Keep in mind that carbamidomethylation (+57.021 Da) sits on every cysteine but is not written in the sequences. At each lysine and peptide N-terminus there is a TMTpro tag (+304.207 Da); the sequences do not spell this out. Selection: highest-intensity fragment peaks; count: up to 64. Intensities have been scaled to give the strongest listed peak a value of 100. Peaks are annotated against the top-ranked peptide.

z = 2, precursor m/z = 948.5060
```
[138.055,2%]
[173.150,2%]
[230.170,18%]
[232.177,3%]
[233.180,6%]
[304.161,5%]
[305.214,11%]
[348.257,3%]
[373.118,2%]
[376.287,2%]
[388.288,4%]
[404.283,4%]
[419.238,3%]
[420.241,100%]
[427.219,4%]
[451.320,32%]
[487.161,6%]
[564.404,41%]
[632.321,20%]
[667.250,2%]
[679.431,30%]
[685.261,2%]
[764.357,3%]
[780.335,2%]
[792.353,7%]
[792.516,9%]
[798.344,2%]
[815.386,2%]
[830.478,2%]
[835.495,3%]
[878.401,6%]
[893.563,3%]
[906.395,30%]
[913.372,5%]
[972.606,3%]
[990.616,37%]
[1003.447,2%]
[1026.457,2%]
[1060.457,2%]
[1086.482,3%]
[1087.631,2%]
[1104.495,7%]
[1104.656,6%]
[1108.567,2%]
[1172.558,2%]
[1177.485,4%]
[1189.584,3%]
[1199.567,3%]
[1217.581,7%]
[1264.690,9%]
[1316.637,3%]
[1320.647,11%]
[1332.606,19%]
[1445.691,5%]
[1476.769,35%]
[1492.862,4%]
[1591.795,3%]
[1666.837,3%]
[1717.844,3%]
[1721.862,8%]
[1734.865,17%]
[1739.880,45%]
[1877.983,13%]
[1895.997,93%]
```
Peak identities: {"y(1)": 451.320, "y(2)": 564.404, "y(3)": 679.431, "y(4)": 792.516, "y(5)": 893.563, "y(6)": 990.616, "y(7)": 1104.656, "y(8)": 1264.690, "y(10)": 1476.769, "b(1)": 420.241, "b(3)": 632.321, "b(4)": 792.353, "b(5)": 906.395, "b(6)": 1003.447, "b(7)": 1104.495, "b(8)": 1217.581, "b(9)": 1332.606, "b(10)": 1445.691, "y(6)-H2O": 972.606, "y(7)-NH3": 1087.631, "b(7)-H2O": 1086.482, "b(8)-H2O": 1199.567, "a(4)": 764.357, "a(5)": 878.401, "a(8)": 1189.584, "precursor": 1895.997, "internal-PDC": 373.118, "internal-PTID": 427.219, "internal-PDCN": 487.161, "internal-PDCNPT": 685.261, "whole tag": 305.214}
Top candidate: DPDCNPTIDLK
Confidence: 0.99
PTMs: only the fixed ones
Chemical formula: C69[13C]14H136N16[15N]4O27S
Source protein: Titin (TTN, A0A9F5I8Y1)
Protein positions: 13674-13684
Precursor neutral mass: 1894.997 Da

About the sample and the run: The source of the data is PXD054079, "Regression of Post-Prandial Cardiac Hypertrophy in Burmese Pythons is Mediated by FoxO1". The specimen is from Python bivittatus. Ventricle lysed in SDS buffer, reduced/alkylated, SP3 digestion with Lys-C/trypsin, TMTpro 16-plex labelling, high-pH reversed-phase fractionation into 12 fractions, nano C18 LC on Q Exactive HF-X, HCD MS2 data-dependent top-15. Sample details: material: heart ventricle tissue; mixed: pooled feeding timepoints (TMT multiplex). Digestion: trypsin. These spectra were measured on Q Exactive HF-X. The software merged each recognised isotope cluster into one peak at charge 1.